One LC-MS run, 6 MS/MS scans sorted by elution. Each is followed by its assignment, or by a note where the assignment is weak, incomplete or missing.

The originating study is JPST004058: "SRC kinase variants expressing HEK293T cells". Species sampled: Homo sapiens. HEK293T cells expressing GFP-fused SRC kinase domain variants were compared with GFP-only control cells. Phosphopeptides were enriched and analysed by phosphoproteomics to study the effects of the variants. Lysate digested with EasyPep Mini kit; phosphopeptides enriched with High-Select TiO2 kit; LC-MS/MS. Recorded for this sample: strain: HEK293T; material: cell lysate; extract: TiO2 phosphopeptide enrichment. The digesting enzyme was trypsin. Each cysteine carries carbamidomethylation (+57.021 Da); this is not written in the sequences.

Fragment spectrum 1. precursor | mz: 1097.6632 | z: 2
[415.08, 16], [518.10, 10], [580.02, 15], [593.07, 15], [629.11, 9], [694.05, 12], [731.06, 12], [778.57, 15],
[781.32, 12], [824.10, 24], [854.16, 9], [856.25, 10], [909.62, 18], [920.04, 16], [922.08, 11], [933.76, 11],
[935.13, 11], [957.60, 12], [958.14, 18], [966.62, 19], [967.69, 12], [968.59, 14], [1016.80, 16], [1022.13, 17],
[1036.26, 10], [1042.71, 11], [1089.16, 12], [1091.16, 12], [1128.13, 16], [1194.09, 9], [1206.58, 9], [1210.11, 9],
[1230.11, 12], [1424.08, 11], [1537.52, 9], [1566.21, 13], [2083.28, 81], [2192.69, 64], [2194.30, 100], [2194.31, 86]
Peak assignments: -
Likeliest peptide: none found

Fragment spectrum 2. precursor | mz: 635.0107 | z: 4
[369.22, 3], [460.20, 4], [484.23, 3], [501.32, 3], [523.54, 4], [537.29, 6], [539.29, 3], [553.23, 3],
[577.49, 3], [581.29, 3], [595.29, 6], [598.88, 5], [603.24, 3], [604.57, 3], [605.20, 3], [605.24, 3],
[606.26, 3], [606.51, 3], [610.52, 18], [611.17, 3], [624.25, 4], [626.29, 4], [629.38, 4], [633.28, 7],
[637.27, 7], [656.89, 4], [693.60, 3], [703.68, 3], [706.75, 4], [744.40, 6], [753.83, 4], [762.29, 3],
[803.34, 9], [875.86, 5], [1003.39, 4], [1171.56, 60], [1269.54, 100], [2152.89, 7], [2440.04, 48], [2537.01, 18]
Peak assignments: -
Likeliest peptide: none found

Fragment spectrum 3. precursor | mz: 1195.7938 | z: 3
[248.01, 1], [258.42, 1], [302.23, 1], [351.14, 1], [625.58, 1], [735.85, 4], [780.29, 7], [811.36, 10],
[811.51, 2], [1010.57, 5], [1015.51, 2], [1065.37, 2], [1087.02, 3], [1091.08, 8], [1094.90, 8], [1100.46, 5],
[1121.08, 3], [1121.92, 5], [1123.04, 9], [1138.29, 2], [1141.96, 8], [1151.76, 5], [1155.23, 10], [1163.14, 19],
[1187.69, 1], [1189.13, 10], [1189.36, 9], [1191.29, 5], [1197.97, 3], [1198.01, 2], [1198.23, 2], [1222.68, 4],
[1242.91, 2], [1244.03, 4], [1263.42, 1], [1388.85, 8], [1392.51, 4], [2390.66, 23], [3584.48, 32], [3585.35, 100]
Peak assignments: -
Likeliest peptide: unassigned

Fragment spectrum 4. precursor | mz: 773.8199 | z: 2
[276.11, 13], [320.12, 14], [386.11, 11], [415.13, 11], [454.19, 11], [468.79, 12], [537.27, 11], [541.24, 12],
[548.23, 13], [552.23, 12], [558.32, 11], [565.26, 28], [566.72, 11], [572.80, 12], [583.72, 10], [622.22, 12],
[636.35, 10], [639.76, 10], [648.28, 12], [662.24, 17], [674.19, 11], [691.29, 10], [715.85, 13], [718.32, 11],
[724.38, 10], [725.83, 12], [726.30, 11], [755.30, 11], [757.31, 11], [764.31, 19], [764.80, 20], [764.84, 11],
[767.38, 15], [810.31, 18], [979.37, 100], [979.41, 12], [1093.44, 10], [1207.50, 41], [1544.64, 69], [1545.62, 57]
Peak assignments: -
Likeliest peptide: no confident match

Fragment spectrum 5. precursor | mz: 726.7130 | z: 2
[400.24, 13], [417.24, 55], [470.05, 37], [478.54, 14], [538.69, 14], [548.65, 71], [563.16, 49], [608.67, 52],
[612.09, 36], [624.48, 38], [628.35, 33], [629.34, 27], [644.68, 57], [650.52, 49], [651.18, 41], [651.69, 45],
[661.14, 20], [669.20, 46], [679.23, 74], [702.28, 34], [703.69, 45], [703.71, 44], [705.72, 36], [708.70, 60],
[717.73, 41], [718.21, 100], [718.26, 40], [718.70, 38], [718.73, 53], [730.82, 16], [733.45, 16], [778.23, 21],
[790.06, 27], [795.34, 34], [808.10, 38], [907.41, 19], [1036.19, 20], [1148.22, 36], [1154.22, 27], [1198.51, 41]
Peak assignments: -
Likeliest peptide: unknown

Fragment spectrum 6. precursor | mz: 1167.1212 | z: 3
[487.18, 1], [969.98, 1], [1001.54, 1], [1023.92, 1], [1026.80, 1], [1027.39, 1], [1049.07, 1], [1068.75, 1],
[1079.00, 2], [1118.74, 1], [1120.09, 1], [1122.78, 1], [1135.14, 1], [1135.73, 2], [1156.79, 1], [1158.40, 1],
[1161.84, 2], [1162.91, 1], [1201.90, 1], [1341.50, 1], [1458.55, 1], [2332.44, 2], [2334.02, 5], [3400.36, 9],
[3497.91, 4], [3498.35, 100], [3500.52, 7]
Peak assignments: -
Likeliest peptide: unassigned